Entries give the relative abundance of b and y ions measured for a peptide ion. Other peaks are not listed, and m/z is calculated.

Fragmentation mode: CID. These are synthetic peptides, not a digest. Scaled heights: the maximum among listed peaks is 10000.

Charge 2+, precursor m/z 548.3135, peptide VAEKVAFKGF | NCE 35
166.086:400 y1+
171.113:1300 b2+
223.108:2300 y2+
299.682:200 b6++
300.155:1600 b3+
334.692:800 y6++
351.203:2600 y3+
373.216:200 b7++
398.739:2200 y7++
428.250:2500 b4+
437.263:1200 b8++
463.261:3701 y8++
465.774:3101 b9++
498.271:10000 y4+
527.319:5898 b5+
569.308:6802 y5+
598.356:3501 b6+
668.377:8501 y6+
745.424:7700 b7+
796.472:3999 y7+
873.519:3899 b8+
925.514:3101 y8+
930.541:300 b9+
996.551:800 y9+

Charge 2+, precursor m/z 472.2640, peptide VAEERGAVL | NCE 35
171.113:1700 b2+
231.170:2200 y2+
300.155:400 b3+
357.182:1500 b7++
359.229:600 y4+
387.211:800 y7++
406.717:10000 b8++
422.730:500 y8++
429.198:300 b4+
515.330:400 y5+
585.299:700 b5+
642.321:500 b6+
644.373:1300 y6+
713.358:6299 b7+
773.415:4800 y7+
812.426:7300 b8+
844.452:900 y8+

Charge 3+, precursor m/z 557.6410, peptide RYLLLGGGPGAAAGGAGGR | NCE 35
232.140:200 y2+
273.143:100 y7++
289.162:900 y3+
308.662:200 y8++
360.199:600 y4+
387.237:100 b7++
415.748:300 b8++
417.220:2300 y5+
421.217:2000 y11++
433.256:100 b3+
449.728:300 y12++
464.274:300 b9++
474.242:6401 y6+
478.239:200 y13++
492.785:700 b10++
506.750:1500 y14++
528.303:6401 b11++
545.279:4099 y7+
546.340:1300 b4+
563.822:800 b12++
599.341:10000 b13++
616.316:2900 y8+
619.834:100 y16++
627.851:4500 b14++
656.362:1500 b15++
659.424:1000 b5+
676.376:200 y17++
687.353:500 y9+
691.881:2700 b16++
716.445:200 b6+
720.391:1000 b17++
744.375:300 y10+
748.902:100 b18++
773.467:200 b7+
830.488:1300 b8+
841.427:300 y11+
984.562:200 b10+
1055.600:200 b11+

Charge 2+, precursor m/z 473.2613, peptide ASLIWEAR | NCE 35
159.076:300 b2+
175.119:400 y1+
246.156:800 y2+
272.160:1500 b3+
337.685:1000 y5++
375.199:1700 y3+
385.245:4700 b4+
394.227:1801 y6++
437.743:500 y7++
561.278:10000 y4+
571.324:900 b5+
674.362:3799 y5+
700.366:600 b6+
771.404:300 b7+
787.446:1400 y6+

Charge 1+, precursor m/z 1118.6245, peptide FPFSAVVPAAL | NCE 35
371.229:300 y4+
392.197:300 b3+
470.297:400 y5+
479.229:100 b4+
550.266:500 b5+
649.334:3501 b6+
748.403:10000 b7+
845.456:200 b8+
916.493:1000 b9+
987.530:3601 b10+

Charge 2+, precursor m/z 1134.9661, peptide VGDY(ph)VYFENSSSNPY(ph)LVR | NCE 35
387.271:400 y3+
515.154:1300 b4+
614.222:1400 b5+
630.301:200 y4+
727.354:10000 y5+
746.827:500 y12++
777.286:1801 b6+
841.397:2500 y6+
877.893:300 y14++
924.354:2200 b7+
928.429:2400 y7+
999.408:500 y15++
1015.461:2700 y8+
1053.396:3999 b8+
1056.921:400 y16++
1085.432:4600 y17++
1102.493:7598 y9+
1167.439:1000 b9+
1216.536:4700 y10+
1254.471:1100 b10+
1341.504:400 b11+
1345.578:2300 y11+
1428.536:300 b12+
1492.647:5400 y12+
1542.578:3201 b13+
1639.631:200 b14+
1655.710:3799 y13+
1754.779:700 y14+
1882.661:400 b15+
1995.745:200 b16+

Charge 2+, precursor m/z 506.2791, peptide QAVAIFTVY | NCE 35
182.081:3799 y1+
281.150:700 y2+
299.171:200 b3+
370.208:200 b4+
382.197:1200 y3+
483.293:5098 b5+
529.266:4800 y4+
630.361:1899 b6+
642.350:100 y5+
713.387:400 y6+
731.409:1300 b7+
812.455:900 y7+
830.477:10000 b8+
883.492:100 y8+

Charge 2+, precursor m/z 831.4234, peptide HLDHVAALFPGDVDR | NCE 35
251.150:400 b2+
290.146:100 y2+
366.177:1100 b3+
389.214:1500 y3+
429.235:100 b8++
459.738:200 y8++
495.256:100 y9++
503.236:1000 b4+
504.241:400 y4+
530.775:200 y10++
551.296:100 b10++
561.263:300 y5+
579.806:200 b11++
580.309:200 y11++
602.305:4099 b5+
637.320:200 b12++
648.838:400 y12++
658.315:6099 y6+
673.342:2000 b6+
686.854:200 b13++
706.352:700 y13++
744.379:2300 b7+
762.894:500 y14++
805.384:5698 y7+
857.463:3401 b8+
918.468:3000 y8+
989.505:3701 y9+
1004.531:5000 b9+
1060.542:10000 y10+
1101.584:200 b10+
1158.605:200 b11+
1159.611:2800 y11+
1273.632:1801 b12+
1296.670:3701 y12+
1411.696:3101 y13+
1487.728:1200 b14+
1524.781:200 y14+

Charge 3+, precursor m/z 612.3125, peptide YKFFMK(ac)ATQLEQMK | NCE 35
268.131:200 y4++
278.153:1100 y2+
292.166:2300 b2+
293.655:400 b4++
324.673:400 y5++
388.702:1200 y6++
406.212:2100 y3+
439.234:3701 b3+
444.228:3101 b6++
474.745:1300 y8++
479.746:3899 b7++
530.270:6099 b8++
535.254:6802 y4+
559.797:3301 y9++
586.302:2300 b4+
594.299:10000 b9++
625.318:1400 y10++
648.339:8198 y5+
650.842:2900 b10++
698.852:500 y11++
715.363:2300 b11++
717.343:2100 b5+
772.386:1100 y12++
776.397:6201 y6+
779.392:2600 b12++
836.433:1400 y13++
844.912:4299 b13++
877.445:4099 y7+
887.448:1500 b6+
948.482:2100 y8+
958.486:2500 b7+
1059.533:900 b8+
1187.592:100 b9+

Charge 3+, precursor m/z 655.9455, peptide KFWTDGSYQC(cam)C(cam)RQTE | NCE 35
249.108:700 y2+
276.171:100 b2+
377.167:100 y3+
427.168:800 y6++
462.250:500 b3+
491.197:700 y7++
493.224:300 b8++
533.268:700 y4+
557.254:1300 b9++
563.298:800 b4+
572.729:500 y8++
616.245:300 y9++
637.269:1400 b10++
644.756:4900 y10++
678.325:600 b5+
693.298:1100 y5+
702.269:300 y11++
717.284:600 b11++
735.346:300 b6+
752.793:400 y12++
795.335:1400 b12++
822.378:900 b7+
845.833:700 y13++
853.329:2000 y6+
859.364:5601 b13++
909.888:10000 b14++
919.367:1100 y14++
981.388:300 y7+
985.441:900 b8+
1113.500:300 b9+

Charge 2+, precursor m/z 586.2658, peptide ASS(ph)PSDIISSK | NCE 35
234.145:500 y2+
274.176:1000 y5++
321.177:5601 y3+
326.075:3000 b3+
423.732:2100 y8++
434.261:2900 y4+
507.231:2600 y9++
510.160:400 b5+
547.345:2400 y5+
550.747:1899 y10++
625.187:1100 b6+
662.372:1200 y6+
738.271:600 b7+
749.404:500 y7+
846.457:10000 y8+
851.355:1100 b8+
938.387:300 b9+
1013.455:1400 y9+
1025.419:300 b10+